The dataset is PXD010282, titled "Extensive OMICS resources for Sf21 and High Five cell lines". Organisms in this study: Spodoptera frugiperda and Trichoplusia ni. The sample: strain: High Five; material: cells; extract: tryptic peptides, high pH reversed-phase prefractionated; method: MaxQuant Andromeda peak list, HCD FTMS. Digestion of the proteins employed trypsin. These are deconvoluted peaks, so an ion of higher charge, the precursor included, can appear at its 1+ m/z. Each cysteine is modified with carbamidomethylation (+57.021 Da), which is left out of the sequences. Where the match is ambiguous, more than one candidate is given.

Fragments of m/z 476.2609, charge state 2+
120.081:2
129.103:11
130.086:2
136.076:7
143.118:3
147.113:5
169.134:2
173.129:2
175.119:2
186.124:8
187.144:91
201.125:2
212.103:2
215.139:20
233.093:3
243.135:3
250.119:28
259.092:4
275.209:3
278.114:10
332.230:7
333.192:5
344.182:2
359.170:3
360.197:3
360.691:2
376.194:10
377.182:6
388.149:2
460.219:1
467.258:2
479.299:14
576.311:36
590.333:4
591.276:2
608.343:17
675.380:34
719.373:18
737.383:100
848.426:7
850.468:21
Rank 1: TLEEFGKK (prob. 0.99)
Intensity explained: 67%
Bond coverage: 7 of 7
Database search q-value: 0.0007
Protein: Neurofilament heavy polypeptide-like isoform X1 (LOC113494768, A0A7E5VLE9)
Location: 321-328
Interpreted peaks: y1 = 147.113, y2 = 275.209, y3 = 332.230, y4 = 479.299, y5 = 608.343, y6 = 737.383, y7 = 850.468, b2 = 215.139, b3 = 344.182, y1-H2O = 129.103, y1-NH3 = 130.086, y5-H2O = 590.333, y6-H2O = 719.373, a2 = 187.144, p-H2O^2+ = 467.258, internal-GK = 186.124, internal-LE = 243.135, internal-EE = 259.092, internal-FGK = 333.192, Imm-F = 120.081